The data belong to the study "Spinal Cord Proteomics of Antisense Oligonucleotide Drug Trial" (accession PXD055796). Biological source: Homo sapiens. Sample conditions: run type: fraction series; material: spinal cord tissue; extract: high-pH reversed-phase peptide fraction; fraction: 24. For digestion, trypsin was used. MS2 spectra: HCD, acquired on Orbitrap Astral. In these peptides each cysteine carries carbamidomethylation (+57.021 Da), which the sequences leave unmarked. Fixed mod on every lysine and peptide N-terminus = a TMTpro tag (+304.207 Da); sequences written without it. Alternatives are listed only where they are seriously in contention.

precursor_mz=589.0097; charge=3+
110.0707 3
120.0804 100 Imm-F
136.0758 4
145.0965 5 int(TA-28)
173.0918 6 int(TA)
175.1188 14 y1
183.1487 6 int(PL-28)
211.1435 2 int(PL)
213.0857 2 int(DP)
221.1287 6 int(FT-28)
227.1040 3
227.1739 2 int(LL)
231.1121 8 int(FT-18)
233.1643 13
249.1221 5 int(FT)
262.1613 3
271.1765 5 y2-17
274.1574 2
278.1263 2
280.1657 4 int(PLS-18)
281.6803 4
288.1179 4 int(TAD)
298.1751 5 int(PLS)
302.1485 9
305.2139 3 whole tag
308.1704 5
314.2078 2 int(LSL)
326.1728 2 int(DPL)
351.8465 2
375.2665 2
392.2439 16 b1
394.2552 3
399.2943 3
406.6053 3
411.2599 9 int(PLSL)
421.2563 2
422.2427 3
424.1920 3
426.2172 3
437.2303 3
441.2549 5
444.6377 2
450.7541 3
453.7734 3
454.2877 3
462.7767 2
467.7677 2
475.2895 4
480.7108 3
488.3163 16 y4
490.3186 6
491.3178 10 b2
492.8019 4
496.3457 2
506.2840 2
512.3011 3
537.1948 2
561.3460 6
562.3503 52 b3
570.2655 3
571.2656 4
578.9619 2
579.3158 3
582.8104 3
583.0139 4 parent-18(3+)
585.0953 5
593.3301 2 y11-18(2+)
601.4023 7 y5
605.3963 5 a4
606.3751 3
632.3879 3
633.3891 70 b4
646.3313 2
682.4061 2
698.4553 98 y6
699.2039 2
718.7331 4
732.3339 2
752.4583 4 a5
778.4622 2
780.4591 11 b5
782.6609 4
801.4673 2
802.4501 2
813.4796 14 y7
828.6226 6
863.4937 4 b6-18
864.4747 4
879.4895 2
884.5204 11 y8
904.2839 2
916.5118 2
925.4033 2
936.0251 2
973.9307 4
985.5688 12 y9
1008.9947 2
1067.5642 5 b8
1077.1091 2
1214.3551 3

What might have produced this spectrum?
- SVAAFTADPLSLLR, near certain

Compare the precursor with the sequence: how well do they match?
The calculated value is m/z 589.0108, and the resulting error is -1.9 ppm.

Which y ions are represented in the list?
y1, y4, y5, y6, y7, y8 and y9.

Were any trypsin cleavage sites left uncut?
Zero.